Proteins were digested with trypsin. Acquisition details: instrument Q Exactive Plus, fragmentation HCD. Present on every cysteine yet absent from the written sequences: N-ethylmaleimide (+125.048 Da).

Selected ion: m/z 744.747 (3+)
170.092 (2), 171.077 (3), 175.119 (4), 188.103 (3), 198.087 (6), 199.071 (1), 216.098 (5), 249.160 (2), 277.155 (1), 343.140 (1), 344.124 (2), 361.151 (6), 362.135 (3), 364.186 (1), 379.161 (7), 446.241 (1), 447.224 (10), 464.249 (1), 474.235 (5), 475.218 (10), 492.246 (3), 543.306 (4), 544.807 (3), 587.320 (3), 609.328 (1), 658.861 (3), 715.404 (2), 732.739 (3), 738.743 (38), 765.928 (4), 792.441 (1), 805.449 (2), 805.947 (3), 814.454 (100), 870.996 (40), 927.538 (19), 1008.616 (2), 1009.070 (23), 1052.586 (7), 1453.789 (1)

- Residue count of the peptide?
  19 residues in total.

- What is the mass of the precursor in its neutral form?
  It is 2231.219 Da, since (m/z − 1.00728) × 3 gives that value.

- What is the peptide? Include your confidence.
  1. QSYILPTIVEALRETITER, confident, 99%

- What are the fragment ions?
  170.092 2 ?
171.077 3 ?
175.119 4 y1
188.103 3 a2
198.087 6 b2-H2O
199.071 1 b2-NH3
216.098 5 b2
249.160 2 internal YI-CO
277.155 1 internal YI
343.140 1 ?
344.124 2 ?
361.151 6 b3-H2O
362.135 3 b3-NH3
364.186 1 internal SYI
379.161 7 b3
446.241 1 ?
447.224 10 ?
464.249 1 a4
474.235 5 b4-H2O
475.218 10 b4-NH3
492.246 3 b4
543.306 4 ?
544.807 3 y9(2+)
587.320 3 b5-H2O
609.328 1 y10(2+)
658.861 3 y11(2+)
715.404 2 y12(2+)
732.739 3 ?
738.743 38 p-H2O(3+)
765.928 4 y13(2+)
792.441 1 ?
805.449 2 y14-H2O(2+)
805.947 3 y14-NH3(2+)
814.454 100 y14(2+)
870.996 40 y15(2+)
927.538 19 y16(2+)
1008.616 2 ?
1009.070 23 y17(2+)
1052.586 7 y18(2+)
1453.789 1 ?

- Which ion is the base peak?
  The identity of the m/z 814.454 peak is y14(2+): the last 14 residues (PTIVEALRETITER), charge 2+.